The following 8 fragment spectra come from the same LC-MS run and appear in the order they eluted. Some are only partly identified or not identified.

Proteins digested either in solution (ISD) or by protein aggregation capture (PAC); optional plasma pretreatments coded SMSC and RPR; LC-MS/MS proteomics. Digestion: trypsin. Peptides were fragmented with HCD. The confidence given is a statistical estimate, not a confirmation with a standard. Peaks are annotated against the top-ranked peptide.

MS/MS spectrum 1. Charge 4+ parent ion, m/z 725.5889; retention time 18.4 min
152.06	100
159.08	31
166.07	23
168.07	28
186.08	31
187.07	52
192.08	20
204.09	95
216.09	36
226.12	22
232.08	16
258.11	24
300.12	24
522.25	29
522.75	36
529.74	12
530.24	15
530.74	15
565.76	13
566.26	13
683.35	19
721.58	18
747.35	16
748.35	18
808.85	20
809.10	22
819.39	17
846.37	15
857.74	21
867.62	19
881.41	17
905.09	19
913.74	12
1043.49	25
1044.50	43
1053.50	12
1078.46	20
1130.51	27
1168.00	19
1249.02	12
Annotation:
mz,ion
159.08,a2
187.07,b2
258.11,b3
683.35,y6
857.74,y25(3+)
881.41,y26(3+)
905.09,y27(3+)
1053.50,y10
Proposed sequence: GEAAAERPGEAAVASS[Phospho]PSKANGQENGHVK
Match confidence: 25%
Lower-ranked matches: GEAAAERPGEAAVAS[Phospho]SPSKANGQENGHVK, 5%; GEAAAERPGEAAVASSPS[Phospho]KANGQENGHVK, 5%
Positional isomers that this scan does not fully resolve.

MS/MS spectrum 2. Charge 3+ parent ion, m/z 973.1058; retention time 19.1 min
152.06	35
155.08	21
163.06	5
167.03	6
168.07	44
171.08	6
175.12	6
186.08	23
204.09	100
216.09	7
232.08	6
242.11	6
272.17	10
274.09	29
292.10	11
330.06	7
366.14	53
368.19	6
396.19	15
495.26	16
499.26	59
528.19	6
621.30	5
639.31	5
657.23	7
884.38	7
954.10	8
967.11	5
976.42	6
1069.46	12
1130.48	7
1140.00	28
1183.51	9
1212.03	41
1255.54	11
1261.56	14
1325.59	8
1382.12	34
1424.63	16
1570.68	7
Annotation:
mz,ion
155.08,b2
171.08,P[Oxidation]G internal
175.12,y1
242.11,P[Oxidation]GA internal
368.19,a5
396.19,b5
495.26,b6
499.26,y5
621.30,b8-18
639.31,b8
884.38,y18(2+)
954.10,y31(3+)
967.11,precursor-18(3+)
1069.46,y11
1140.00,y24(2+)
1183.51,y25(2+)
1212.03,y26(2+)
1261.56,y27(2+)
1325.59,y29(2+)
1382.12,y30(2+)
Proposed sequence: GPP[Oxidation]GAVGSP[Oxidation]GVNGAP[Oxidation]GEAGRDGNP[Oxidation]GNDGPP[Oxidation]GR
Match confidence: 35%

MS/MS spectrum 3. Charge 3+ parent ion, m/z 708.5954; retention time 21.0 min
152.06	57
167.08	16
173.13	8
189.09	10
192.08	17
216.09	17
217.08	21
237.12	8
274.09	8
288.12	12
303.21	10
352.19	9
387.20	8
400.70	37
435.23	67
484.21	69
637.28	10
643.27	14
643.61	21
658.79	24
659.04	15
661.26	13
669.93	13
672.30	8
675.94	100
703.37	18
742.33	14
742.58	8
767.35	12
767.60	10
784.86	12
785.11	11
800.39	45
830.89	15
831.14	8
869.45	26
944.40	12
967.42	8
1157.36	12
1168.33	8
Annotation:
mz,ion
189.09,b2
303.21,y2
352.19,y6(2+)
435.23,y8-98(2+)
484.21,y8(2+)
675.94,precursor-98(3+)
703.37,y6
869.45,y8-98
967.42,y8
1157.36,b9
Proposed sequence: TSS[Phospho]KES[Phospho]S[Phospho]PIPS[Phospho]PTSDRK
Match confidence: 40%

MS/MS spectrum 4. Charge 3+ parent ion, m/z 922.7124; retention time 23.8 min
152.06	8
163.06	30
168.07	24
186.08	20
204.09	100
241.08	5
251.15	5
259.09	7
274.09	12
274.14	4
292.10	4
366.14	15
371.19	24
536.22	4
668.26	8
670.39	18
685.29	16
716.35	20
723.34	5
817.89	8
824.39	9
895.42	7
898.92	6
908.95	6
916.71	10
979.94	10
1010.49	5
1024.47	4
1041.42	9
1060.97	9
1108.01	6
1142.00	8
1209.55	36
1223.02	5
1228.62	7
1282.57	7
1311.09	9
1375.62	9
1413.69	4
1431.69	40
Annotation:
mz,ion
274.14,y3
371.19,y4
668.26,b7-17
685.29,b7
723.34,y7
824.39,y8
895.42,y9
916.71,precursor-18(3+)
1024.47,y10
1041.42,y19(2+)
Proposed sequence: AEGNNQAPGEEEEEEEEATNTHPPAS
Match confidence: 90%
Precursor error: -0.7 ppm
Bonds covered: 7 of 25
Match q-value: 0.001
Order not fixed by the main ion series: A1-A7, P8-E16, N20-H22, P24-S26

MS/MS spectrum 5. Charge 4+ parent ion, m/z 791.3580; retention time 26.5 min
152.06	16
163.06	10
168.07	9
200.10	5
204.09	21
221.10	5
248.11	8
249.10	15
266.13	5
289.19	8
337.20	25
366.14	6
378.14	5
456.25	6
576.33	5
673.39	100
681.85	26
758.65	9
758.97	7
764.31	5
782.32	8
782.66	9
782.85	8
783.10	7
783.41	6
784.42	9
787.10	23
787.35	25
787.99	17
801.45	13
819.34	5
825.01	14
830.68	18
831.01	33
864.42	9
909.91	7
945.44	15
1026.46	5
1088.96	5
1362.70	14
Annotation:
mz,ion
200.10,AQ internal
248.11,b2-18
249.10,b2-17
266.13,b2
289.19,y3
337.20,y7(2+)
378.14,b3-17
456.25,PSSLA internal
576.33,y6
673.39,y7
764.31,b20(3+)
784.42,y8-17
787.10,precursor-17(4+)
787.35,b12(2+)
787.99,b21(3+)
801.45,y8
830.68,b22(3+)
831.01,b22(3+) isotope
1088.96,b19(2+)
Proposed sequence: QHES[Phospho]KPDEWRLSSSADAN[Deamidated]GNAQPSSLAAK
Match confidence: 80%
Lower-ranked matches: QHES[Phospho]KPDEWRLSSSADANGN[Deamidated]AQPSSLAAK, 5%

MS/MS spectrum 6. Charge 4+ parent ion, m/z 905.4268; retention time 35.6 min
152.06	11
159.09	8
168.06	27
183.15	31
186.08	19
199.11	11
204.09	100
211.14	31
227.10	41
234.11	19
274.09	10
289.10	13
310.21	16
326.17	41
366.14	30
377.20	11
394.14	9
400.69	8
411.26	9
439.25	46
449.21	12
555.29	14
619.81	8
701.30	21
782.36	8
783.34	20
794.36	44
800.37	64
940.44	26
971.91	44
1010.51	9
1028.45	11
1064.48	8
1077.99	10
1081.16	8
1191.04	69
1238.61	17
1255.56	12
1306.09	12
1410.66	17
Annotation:
mz,ion
183.15,PI-28 internal
199.11,EP-28 internal
211.14,PI internal
227.10,EP internal
289.10,b2
310.21,LVP internal
326.17,VEP internal
377.20,y3
439.25,PIVE internal
701.30,b6
782.36,b7-18
783.34,b7-17
794.36,y20(3+)
800.37,b7
940.44,y24(3+)
971.91,y16(2+)
1010.51,b9
1028.45,y17(2+)
1064.48,y8
1077.99,y18(2+)
1191.04,y20(2+)
1238.61,b11
1255.56,y21(2+)
Proposed sequence: C[Carbamidomethyl]QQNGLVPIVEPEVIPDGDHDLEHC[Carbamidomethyl]QYVTEK
Match confidence: 90%
Precursor error: +0.4 ppm
Bonds covered: 11 of 30
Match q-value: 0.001
Order not fixed by the main ion series: C1-Q2, Q3-L6, P8-I9, P12-E13, P16-E23, H24-V28, T29-K31

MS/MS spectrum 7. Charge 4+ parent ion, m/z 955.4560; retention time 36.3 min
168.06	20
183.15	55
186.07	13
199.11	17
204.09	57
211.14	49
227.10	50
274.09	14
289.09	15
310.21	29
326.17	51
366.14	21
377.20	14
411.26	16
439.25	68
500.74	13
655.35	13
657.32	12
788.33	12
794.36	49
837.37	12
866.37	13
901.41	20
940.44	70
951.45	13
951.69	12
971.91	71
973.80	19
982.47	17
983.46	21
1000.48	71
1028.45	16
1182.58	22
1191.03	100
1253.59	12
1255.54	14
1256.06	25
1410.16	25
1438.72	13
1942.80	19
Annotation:
mz,ion
183.15,PI-28 internal
199.11,EP-28 internal
211.14,PI internal
227.10,EP internal
289.09,C[Carbamidomethyl]Q internal
310.21,LVP internal
326.17,VEP internal
377.20,y3
439.25,PIVE internal
788.33,b7
794.36,y20(3+)
837.37,y13(2+)
901.41,b8
940.44,y24(3+)
971.91,y16(2+)
982.47,b9-18
983.46,b9-17
1000.48,b9
1028.45,y17(2+)
1191.03,y20(2+)
1255.54,y21(2+)
1410.16,y24(2+)
1438.72,b13
1942.80,y16
Proposed sequence: SIC[Carbamidomethyl]QQNGLVPIVEPEVIPDGDHDLEHC[Carbamidomethyl]QYVTEK
Match confidence: 90%
Precursor error: +0.6 ppm
Bonds covered: 9 of 32
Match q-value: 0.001
Order not fixed by the main ion series: S1-G7, P10-V12, P14-V16, P18-G20, D21-V30, T31-K33

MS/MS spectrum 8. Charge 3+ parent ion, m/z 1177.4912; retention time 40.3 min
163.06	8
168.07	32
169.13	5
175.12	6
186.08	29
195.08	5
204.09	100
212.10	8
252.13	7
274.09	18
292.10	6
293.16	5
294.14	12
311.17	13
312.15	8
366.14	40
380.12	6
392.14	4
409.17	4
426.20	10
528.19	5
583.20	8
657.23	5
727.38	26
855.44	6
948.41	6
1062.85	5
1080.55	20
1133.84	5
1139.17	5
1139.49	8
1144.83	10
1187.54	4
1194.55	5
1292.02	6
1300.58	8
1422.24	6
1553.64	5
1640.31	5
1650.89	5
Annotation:
mz,ion
175.12,y1
195.08,b2-17
212.10,b2
293.16,b3-18
294.14,b3-17
311.17,b3
312.15,PVD internal
409.17,b4-17
426.20,b4
727.38,y6
855.44,y7
948.41,b8
1080.55,y9
1144.83,precursor-98(3+)
1292.02,y22(2+)
1300.58,y11-18
Proposed sequence: NPVDYMDLPFSSS[Phospho]PSRS[Phospho]ATAS[Phospho]PQQPQAQQR
Match confidence: 10%
Lower-ranked matches: NPVDYMDLPFSSS[Phospho]PS[Phospho]RSATAS[Phospho]PQQPQAQQR, 10%; NPVDYMDLPFSS[Phospho]S[Phospho]PSRSATAS[Phospho]PQQPQAQQR, 10%; NPVDYMDLPFS[Phospho]SS[Phospho]PSRSATAS[Phospho]PQQPQAQQR, 10%
Positional isomers that this scan does not fully resolve.